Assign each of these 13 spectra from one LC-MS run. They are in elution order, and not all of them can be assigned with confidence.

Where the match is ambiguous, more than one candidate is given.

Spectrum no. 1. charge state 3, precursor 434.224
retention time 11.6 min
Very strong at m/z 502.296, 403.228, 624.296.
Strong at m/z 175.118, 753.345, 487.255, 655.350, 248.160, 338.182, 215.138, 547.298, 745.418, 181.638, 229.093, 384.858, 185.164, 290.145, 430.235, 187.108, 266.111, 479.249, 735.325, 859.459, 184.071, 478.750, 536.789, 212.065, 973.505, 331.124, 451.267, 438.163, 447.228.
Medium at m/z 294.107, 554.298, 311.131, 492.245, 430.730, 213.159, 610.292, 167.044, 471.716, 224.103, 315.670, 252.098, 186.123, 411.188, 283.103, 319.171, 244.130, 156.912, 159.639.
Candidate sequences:
1. NNVNNGK[Carboxymethyl]VLDR [likely, 75%]
Interpreted peaks: 175.118 y1, 212.065 b2-NH3, 229.093 b2, 290.145 y2, 311.131 b3-NH3, 403.228 y3, 430.235 y7²⁺, 487.255 y8²⁺, 502.296 y4, 536.789 y9²⁺, 745.418 y6, 859.459 y7, 973.505 y8

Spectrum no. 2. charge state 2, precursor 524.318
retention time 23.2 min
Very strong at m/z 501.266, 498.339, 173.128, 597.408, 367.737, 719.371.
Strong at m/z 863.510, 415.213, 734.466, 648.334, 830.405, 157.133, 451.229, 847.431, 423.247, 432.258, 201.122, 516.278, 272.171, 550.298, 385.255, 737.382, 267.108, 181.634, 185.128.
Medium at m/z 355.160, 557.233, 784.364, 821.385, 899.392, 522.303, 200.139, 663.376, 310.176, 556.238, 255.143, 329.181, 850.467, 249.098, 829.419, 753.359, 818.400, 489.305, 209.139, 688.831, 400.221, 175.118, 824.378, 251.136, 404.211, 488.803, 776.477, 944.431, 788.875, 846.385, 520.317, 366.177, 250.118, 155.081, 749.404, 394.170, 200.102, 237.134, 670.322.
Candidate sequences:
1. AIEHVIIPR [near certain, 99%]
Interpreted peaks: 157.133 a2, 175.118 y1, 185.128 b2, 209.139 internal HV-CO, 237.134 internal HV, 249.098 internal EH-H2O, 255.143 y2-NH3, 267.108 internal EH, 272.171 y2, 366.177 internal EHV, 367.737 y6²⁺, 385.255 y3, 432.258 y7²⁺, 451.229 b4, 488.803 y8²⁺, 489.305 y8²⁺ 13C, 498.339 y4, 522.303 a5, 550.298 b5, 597.408 y5, 663.376 b6, 734.466 y6, 863.510 y7

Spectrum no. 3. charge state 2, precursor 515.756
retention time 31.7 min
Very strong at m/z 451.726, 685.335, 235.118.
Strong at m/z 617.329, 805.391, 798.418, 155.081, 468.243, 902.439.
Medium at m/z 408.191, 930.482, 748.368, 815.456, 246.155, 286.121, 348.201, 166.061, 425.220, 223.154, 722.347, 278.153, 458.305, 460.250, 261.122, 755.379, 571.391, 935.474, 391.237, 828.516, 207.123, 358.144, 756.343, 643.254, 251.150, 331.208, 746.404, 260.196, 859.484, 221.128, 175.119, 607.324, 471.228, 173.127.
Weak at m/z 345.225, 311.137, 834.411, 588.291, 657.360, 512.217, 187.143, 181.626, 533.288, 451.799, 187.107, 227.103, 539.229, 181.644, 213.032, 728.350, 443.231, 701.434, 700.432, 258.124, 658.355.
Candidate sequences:
1. GAPGMPEMLK [near certain, 99%]
Interpreted peaks: 260.196 y2, 286.121 internal PGM, 358.144 internal MPE, 391.237 y3, 451.726 y8²⁺, 471.228 internal PEML, 512.217 internal PGMPE, 617.329 y5, 643.254 internal PGMPEM, 748.368 y6, 805.391 y7, 902.439 y8

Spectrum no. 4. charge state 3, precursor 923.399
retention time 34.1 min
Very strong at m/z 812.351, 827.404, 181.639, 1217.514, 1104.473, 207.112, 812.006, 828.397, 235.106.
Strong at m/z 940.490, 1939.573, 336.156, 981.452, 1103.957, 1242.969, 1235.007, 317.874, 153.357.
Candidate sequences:
1. AYTPESC[Carbamidomethyl]GDYSSGTNHTLPTYGYAR [toss-up, 60%]
Interpreted peaks: 207.112 a2, 235.106 b2, 336.156 b3, 827.404 y7, 940.490 y8

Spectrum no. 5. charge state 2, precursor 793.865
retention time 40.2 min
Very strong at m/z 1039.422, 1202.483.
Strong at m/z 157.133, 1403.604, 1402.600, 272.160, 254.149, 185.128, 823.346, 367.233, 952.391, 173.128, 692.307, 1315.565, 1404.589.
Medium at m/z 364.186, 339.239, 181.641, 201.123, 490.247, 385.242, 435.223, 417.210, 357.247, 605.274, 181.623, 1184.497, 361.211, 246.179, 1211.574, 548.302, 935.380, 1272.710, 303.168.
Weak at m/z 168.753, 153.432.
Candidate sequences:
1. AISLYSEMSDEDVK [near certain, 99%]
Interpreted peaks: 157.133 a2, 173.128 internal IS-CO, 185.128 b2, 201.123 internal IS, 246.179 y2, 254.149 b3-H2O, 272.160 b3, 357.247 a4, 361.211 y3, 364.186 internal SLY, 367.233 b4-H2O, 385.242 b4, 490.247 y4, 548.302 b5, 605.274 y5, 692.307 y6, 823.346 y7, 952.391 y8, 1039.422 y9, 1202.483 y10, 1315.565 y11, 1402.600 y12, 1403.604 y12 13C

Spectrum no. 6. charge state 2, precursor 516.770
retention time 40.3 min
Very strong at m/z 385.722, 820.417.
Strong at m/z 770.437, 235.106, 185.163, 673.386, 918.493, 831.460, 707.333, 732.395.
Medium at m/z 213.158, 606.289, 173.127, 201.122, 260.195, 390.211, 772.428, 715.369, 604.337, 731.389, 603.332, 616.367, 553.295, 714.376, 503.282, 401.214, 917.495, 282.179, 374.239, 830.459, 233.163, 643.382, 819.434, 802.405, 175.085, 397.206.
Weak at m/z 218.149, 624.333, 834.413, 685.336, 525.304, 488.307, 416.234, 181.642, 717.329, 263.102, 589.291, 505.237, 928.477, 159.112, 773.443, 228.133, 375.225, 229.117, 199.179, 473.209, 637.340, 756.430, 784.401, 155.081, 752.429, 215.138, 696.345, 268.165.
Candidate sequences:
1. DFPGLEGVAK [near certain, 99%]
Interpreted peaks: 201.122 y2-NH3, 218.149 y2, 228.133 internal GVA, 235.106 a2, 263.102 b2, 268.165 internal PGL, 374.239 y4, 385.722 y8²⁺, 397.206 internal PGLE, 503.282 y5, 553.295 internal PGLEGV, 616.367 y6, 673.386 y7, 752.429 y8-H2O, 770.437 y8

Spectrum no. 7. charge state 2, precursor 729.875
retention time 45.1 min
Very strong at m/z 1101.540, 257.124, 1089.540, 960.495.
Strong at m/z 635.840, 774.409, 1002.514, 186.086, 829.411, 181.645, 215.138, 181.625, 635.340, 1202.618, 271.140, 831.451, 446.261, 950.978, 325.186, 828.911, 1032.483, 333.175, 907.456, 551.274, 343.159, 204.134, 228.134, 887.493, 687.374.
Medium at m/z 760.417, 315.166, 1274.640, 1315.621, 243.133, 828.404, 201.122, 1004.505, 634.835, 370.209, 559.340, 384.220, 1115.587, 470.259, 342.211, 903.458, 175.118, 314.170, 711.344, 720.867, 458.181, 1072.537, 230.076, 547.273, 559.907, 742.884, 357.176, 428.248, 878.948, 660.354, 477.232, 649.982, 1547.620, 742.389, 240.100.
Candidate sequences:
1. ANALEEANSIIEGK [near certain, 99%]
Interpreted peaks: 186.086 b2, 204.134 y2, 240.100 b3-NH3, 257.124 b3, 314.170 internal ALE, 315.166 y3-H2O, 333.175 y3, 342.211 a4, 370.209 b4, 428.248 y4-H2O, 446.261 y4, 559.340 y5, 720.867 prec-H2O²⁺, 760.417 y7, 831.451 y8, 960.495 y9, 1089.540 y10, 1202.618 y11

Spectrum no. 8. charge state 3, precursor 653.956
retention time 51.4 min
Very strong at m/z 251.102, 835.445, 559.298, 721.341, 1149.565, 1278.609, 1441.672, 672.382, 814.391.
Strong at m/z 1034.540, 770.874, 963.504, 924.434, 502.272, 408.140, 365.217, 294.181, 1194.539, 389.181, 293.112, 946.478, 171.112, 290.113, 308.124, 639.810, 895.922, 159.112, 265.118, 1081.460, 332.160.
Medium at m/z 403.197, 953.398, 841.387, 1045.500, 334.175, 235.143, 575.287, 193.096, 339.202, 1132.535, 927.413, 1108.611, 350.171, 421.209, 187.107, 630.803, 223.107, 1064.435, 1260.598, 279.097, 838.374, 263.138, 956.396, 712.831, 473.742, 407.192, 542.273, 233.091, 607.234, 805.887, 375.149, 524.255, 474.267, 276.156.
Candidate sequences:
1. DYGTDTILQDFHYDEK [very likely, 90%]
Interpreted peaks: 251.102 a2, 276.156 y2, 279.097 b2, 308.124 a3, 838.374 y6, 841.387 y14²⁺, 953.398 y7, 1064.435 y8-NH3, 1081.460 y8, 1194.539 y9

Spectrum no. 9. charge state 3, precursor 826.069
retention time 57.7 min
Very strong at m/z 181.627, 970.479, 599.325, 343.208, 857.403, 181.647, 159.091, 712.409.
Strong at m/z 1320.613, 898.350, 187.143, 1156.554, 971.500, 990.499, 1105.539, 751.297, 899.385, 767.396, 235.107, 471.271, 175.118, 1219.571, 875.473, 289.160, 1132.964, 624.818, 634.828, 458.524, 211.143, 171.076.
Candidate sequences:
1. EFIGHAMALWTNDDYLQQPAR [very likely, 90%]
Interpreted peaks: 159.091 imm. W, 175.118 y1, 343.208 y3, 471.271 y4, 599.325 y5, 712.409 y6, 857.403 b8, 875.473 y7, 970.479 b9, 990.499 y8, 1105.539 y9, 1156.554 b10, 1219.571 y10, 1320.613 y11

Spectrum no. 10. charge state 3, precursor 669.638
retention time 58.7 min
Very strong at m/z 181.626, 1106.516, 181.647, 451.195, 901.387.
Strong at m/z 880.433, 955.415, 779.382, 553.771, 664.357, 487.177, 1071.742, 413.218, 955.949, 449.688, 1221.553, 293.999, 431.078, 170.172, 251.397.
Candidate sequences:
1. PPFSGHYDPETDFVWGR [very likely, 90%]
Interpreted peaks: 451.195 b8²⁺, 553.771 y9²⁺, 664.357 y5, 779.382 y6, 880.433 y7, 901.387 b8, 955.415 y16²⁺, 1106.516 y9, 1221.553 y10

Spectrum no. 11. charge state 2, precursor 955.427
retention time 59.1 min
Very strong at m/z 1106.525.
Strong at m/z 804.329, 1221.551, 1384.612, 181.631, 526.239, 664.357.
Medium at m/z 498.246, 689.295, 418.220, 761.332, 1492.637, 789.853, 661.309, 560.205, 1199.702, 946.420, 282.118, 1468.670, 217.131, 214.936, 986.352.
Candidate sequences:
1. PFSGHYDPETDFVWGR [very likely, 90%]
Interpreted peaks: 217.131 a2, 282.118 internal SGH, 418.220 y3, 498.246 a5, 526.239 b5, 661.309 a6, 664.357 y5, 689.295 b6, 761.332 y12²⁺, 789.853 y13²⁺, 804.329 b7, 946.420 prec-H2O²⁺, 1106.525 y9, 1221.551 y10, 1384.612 y11, 1492.637 b13

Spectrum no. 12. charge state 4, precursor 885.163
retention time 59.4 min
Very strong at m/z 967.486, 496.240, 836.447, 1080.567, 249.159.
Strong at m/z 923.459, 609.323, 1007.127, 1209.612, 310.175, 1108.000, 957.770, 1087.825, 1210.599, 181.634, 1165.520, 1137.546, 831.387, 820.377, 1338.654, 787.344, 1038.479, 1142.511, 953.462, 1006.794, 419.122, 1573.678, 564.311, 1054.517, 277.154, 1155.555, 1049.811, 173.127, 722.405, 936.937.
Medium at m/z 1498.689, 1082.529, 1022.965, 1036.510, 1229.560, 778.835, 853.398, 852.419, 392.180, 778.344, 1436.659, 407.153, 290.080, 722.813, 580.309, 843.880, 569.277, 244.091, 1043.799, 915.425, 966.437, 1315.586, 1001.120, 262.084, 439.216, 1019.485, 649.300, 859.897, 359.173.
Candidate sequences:
1. IYDQFGADAVKNGGGGGGPGGPGAGGFHDPFDIFER isolated at M+1 [likely, 70%]
2. IYDQFGADAVKN[Deamidated]GGGGGGPGGPGAGGFHDPFDIFER [long shot, 20%]
Interpreted peaks, taking the likeliest candidate: 244.091 internal GAD, 249.159 a2, 277.154 b2, 392.180 b3, 407.153 internal YDQ, 564.311 y4, 649.300 b5-H2O, 778.344 b7-NH3, 831.387 y15²⁺, 859.897 y16²⁺, 923.459 y7, 936.937 y18²⁺, 1038.479 y8, 1108.000 b26²⁺, 1436.659 b14

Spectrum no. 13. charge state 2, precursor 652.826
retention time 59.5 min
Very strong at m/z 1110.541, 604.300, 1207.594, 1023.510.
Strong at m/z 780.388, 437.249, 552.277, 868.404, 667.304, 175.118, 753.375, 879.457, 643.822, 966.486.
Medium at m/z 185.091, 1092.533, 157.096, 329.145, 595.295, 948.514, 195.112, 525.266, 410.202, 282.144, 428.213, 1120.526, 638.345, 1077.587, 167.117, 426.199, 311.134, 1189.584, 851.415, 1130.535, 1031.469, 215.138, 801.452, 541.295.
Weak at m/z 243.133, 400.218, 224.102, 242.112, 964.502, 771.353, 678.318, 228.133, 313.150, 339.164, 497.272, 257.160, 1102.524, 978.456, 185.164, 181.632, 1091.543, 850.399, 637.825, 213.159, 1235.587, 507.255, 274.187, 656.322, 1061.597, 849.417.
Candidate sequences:
1. PPSGSVIDDYVR [near certain, 99%]
Interpreted peaks: 157.096 internal PS-CO, 167.117 a2, 175.118 y1, 185.091 internal PS, 185.164 internal VI-CO, 195.112 b2, 213.159 internal VI, 224.102 internal PSG-H2O, 242.112 internal PSG, 257.160 y2-NH3, 274.187 y2, 282.144 b3, 329.145 internal PSGS, 339.164 b4, 426.199 b5, 428.213 internal PSGSV, 437.249 y3, 497.272 a6, 507.255 b6-H2O, 525.266 b6, 541.295 internal PSGSVI, 552.277 y4, 595.295 y11-H2O²⁺, 604.300 y11²⁺, 638.345 b7, 643.822 prec-H2O²⁺, 667.304 y5, 753.375 b8, 780.388 y6, 850.399 b9-H2O, 868.404 b9, 879.457 y7, 966.486 y8, 1023.510 y9, 1031.469 b10, 1092.533 y10-H2O, 1110.541 y10, 1130.535 b11, 1189.584 y11-H2O, 1207.594 y11

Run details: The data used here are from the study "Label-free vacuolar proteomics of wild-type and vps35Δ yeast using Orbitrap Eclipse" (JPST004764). Biological source: Saccharomyces cerevisiae. The peptides come from proteins digested with trypsin. The fragmentation method was HCD, and the measurements were made on Orbitrap Eclipse.